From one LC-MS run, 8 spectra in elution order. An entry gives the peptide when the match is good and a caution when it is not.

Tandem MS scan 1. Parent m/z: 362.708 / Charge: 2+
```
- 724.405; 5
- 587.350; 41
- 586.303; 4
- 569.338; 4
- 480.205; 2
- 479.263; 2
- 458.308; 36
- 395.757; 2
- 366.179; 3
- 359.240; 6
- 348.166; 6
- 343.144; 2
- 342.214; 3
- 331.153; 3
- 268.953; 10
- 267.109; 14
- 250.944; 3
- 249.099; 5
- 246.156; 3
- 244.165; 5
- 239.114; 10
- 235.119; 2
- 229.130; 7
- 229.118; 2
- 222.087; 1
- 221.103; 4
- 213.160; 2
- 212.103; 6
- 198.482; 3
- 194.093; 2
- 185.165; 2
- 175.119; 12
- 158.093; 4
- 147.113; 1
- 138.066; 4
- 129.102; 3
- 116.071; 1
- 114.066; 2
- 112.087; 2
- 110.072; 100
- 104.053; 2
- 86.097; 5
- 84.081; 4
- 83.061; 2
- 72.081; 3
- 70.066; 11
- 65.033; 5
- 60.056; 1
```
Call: unassigned

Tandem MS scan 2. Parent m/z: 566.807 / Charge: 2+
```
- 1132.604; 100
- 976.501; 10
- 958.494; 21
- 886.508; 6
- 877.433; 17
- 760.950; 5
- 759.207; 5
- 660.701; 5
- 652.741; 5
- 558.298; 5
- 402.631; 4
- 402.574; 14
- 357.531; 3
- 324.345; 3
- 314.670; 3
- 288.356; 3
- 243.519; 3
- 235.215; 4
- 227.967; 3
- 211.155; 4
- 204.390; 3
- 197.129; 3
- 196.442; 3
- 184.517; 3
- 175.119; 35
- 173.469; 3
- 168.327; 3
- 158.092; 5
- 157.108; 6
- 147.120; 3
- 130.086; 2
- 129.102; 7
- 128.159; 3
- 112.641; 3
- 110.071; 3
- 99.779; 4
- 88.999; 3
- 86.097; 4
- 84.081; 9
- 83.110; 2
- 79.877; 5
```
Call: RVIAASTSGDR [75%]
Explained peaks: y1 (175.119); y9 (877.433); y10 (976.501); b10 (958.494); y1-H2O (157.108); y1-NH3 (158.092); precursor-NH3++ (558.298); precursor (1132.604); imm(L/I) (86.097)

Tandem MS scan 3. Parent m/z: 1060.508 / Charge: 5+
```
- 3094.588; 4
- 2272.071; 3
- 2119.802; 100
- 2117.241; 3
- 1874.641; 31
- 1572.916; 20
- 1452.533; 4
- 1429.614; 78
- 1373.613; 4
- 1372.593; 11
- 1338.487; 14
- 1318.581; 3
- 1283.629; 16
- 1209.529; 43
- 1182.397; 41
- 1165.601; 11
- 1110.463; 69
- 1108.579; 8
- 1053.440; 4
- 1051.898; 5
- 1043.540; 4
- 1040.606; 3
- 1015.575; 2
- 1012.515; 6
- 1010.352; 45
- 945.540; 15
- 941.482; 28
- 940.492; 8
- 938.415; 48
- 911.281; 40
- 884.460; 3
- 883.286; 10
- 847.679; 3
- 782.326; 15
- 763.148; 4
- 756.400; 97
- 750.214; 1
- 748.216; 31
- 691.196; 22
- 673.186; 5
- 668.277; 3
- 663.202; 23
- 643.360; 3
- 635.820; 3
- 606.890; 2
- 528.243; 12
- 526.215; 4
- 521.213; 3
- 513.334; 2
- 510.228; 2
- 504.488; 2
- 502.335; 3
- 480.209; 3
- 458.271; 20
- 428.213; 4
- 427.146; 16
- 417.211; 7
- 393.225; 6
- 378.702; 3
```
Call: not identified

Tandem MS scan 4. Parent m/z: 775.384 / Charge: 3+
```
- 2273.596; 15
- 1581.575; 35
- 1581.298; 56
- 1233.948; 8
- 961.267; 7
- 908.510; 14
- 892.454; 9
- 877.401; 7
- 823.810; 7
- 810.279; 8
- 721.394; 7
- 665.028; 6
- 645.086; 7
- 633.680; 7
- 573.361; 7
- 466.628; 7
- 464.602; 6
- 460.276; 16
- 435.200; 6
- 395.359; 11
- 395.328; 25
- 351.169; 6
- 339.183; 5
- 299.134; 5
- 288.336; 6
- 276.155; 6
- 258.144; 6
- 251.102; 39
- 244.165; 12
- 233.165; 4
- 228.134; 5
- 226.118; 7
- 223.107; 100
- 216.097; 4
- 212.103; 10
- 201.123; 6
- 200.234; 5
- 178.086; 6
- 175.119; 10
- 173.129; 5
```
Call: unassigned

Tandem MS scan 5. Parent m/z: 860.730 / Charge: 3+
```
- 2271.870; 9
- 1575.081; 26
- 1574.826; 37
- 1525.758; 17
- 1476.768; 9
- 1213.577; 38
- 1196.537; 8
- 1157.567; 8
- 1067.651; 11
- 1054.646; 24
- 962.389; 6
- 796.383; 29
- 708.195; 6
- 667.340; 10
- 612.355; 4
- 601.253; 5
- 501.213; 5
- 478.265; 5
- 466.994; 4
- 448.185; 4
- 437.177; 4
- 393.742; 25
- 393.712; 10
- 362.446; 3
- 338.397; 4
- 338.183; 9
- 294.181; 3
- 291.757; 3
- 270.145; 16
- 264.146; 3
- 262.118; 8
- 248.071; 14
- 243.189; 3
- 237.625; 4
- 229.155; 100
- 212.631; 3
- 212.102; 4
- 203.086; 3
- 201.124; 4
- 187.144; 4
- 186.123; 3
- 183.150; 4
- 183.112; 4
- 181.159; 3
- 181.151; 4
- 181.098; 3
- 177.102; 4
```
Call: SC[Carbamidomethyl]LSAGSGGGGFANISTTGSASFNYPL [60%]
Explained peaks: y2 (229.155); y11 (1157.567); b2 (248.071); b4 (448.185); b5-H2O (501.213); int(GGF) (262.118)
Probably mixed in: LKLGEVVTTIPTIGFNVETVEYR, charge 3, m/z 860.14; its peaks: y2 (338.183); y5 (667.340); y6 (796.383); b10 (1054.646); y10 (1213.577)

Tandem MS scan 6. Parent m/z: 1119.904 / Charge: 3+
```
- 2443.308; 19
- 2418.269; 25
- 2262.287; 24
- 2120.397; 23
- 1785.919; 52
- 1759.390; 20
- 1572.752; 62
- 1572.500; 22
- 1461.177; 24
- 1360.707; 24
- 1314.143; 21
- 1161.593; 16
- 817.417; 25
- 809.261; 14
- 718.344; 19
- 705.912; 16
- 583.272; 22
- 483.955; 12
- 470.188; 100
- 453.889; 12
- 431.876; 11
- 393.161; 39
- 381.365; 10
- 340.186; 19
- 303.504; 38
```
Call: no reliable match

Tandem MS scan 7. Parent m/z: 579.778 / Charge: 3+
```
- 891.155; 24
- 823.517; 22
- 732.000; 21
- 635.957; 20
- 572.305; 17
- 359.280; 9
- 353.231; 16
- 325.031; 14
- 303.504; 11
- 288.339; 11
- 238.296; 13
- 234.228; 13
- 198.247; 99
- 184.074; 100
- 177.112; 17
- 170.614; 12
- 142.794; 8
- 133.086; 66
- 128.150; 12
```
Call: unidentified

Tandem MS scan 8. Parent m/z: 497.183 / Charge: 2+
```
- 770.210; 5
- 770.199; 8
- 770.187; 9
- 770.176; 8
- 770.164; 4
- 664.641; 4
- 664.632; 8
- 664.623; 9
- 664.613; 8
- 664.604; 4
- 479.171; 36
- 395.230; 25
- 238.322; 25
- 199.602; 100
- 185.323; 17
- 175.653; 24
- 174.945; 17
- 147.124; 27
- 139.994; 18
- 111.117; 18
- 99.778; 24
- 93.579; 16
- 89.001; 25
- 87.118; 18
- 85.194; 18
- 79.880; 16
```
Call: no peptide assigned

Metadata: The biological material was derived from Schistosoma mansoni. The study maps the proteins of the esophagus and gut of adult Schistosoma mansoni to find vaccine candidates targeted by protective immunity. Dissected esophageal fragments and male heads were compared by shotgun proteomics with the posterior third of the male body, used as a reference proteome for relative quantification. Experimental condition: material: esophageal fragment; time: adult, 45 days after mouse infection. Digest: trypsin.